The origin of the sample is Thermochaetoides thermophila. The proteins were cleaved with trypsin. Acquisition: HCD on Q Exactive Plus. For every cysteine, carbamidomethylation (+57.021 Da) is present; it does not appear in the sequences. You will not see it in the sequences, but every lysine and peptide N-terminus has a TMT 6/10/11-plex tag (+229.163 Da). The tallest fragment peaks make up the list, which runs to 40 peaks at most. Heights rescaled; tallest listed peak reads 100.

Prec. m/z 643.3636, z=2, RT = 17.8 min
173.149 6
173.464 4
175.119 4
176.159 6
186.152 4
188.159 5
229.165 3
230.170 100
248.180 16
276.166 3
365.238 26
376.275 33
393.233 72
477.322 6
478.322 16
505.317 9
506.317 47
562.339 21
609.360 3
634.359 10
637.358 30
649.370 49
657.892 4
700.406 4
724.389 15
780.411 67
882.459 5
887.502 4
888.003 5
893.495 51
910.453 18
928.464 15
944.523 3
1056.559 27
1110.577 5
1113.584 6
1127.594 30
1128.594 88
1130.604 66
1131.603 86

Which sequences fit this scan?
YIMSGEK - 99%

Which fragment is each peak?
y1+ = 376.275; y2+ = 505.317; y3+ = 562.339; y4+ = 649.370; y5+ = 780.411; y6+ = 893.495; b1+ = 393.233; b2+ = 506.317; b3+ = 637.358; b4+ = 724.389; b6+ = 910.453; a1+ = 365.238; a2+ = 478.322; a3+ = 609.360; a6+ = 882.459; precursor-H2O++ = 634.359; cleaved tag = 230.170

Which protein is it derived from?
GOLD domain-containing protein (CTHT_0061170, G0SF86, Chaetomium thermophilum), residues 71 to 77.